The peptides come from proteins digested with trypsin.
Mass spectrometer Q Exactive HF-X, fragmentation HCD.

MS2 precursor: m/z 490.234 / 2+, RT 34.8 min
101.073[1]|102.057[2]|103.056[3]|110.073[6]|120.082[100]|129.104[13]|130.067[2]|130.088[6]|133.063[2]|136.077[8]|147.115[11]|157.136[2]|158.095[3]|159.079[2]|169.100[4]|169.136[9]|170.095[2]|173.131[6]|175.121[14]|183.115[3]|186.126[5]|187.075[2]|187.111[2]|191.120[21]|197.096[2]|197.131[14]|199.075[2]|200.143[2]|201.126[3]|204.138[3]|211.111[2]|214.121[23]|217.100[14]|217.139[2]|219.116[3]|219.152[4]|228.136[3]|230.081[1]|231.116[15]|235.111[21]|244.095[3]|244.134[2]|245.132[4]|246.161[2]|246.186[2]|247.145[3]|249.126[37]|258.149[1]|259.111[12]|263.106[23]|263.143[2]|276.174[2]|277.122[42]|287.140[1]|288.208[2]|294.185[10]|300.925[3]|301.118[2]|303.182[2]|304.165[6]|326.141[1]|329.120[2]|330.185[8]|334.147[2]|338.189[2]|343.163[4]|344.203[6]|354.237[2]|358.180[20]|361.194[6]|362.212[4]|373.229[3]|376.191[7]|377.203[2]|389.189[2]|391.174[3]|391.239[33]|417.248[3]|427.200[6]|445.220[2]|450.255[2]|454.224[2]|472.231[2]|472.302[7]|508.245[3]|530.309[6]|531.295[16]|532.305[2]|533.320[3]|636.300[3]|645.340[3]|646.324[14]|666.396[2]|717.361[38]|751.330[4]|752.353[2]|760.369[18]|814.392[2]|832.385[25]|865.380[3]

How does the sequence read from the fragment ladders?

The precursor ion at m/z 490.234 carries charge 2+, so its neutral mass is 978.453 Da.

y ladder, starting at 19.018 for water plus a proton, read from the C-terminus:
y1 175.121: +156.103 = R
y2 304.165: +129.044 = E
y3 417.248: +113.083 = L/I
y4 531.295: +114.047 = N
y5 646.324: +115.029 = D
y6 717.361: +71.037 = A
y7 832.385: +115.024 = D
Taking the last y ion from MH+ leaves 147.08 = F

b ladder as read from the N-terminus, with a proton (1.007) as the base:
b2 263.106: +262.099 = a gap (could be D + F, or M + M, in either order)
b3 334.147: +71.041 = A

The peptide comes out as FDADNIER, calculated mass 978.441 Da. The mass differences alone cannot distinguish L from I.

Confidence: very high
What each peak is:
102.057: imm. E
120.082: imm. F
158.095: y1-NH3
175.121: y1
235.111: a2
263.106: b2
287.140: y2-NH3
301.118: int. ADN
304.165: y2
334.147: b3
343.163: int. DNI
417.248: y3
531.295: y4
646.324: y5
717.361: y6
832.385: y7